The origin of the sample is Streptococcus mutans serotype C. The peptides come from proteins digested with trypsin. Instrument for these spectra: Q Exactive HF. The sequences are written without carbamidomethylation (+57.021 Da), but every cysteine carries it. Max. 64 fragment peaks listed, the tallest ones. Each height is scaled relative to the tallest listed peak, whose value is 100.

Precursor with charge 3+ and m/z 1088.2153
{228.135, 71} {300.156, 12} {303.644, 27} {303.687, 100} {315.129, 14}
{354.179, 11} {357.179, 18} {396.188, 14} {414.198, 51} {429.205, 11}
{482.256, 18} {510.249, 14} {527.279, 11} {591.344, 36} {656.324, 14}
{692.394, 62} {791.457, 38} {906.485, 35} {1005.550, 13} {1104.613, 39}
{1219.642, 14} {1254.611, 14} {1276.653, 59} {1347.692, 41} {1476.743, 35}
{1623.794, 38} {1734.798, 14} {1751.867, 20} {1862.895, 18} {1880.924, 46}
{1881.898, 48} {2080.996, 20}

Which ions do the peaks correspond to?
228.135 [b2], 315.129 [internal GQE], 357.179 [b3], 396.188 [b4-H2O], 414.198 [b4], 510.249 [b5-NH3], 527.279 [b5], 591.344 [y6], 656.324 [b6], 692.394 [y7], 791.457 [y8], 906.485 [y9], 1005.550 [y10], 1104.613 [y11], 1219.642 [y12], 1254.611 [y24++], 1276.653 [y13], 1347.692 [y14], 1476.743 [y15], 1623.794 [y16], 1751.867 [y17], 1862.895 [y18-H2O], 1880.924 [y18], 2080.996 [y20]

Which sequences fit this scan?
- NIEGLEVGQEITVEQFEAGDVVDVTGTTKGK | 0.99

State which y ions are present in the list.
y6, y7, y8, y9, y10, y11, y12, y13, y14, y15, y16, y17, y18, y20 and y24.

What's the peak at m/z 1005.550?
The peak at m/z 1005.550 is the ion y10, which here means the last 10 residues (VDVTGTTKGK), charge 1+.

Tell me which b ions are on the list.
b2, b3, b4, b5 and b6.

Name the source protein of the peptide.
Large ribosomal subunit protein uL3 (rplC, Q8DS16), residues 85 to 115.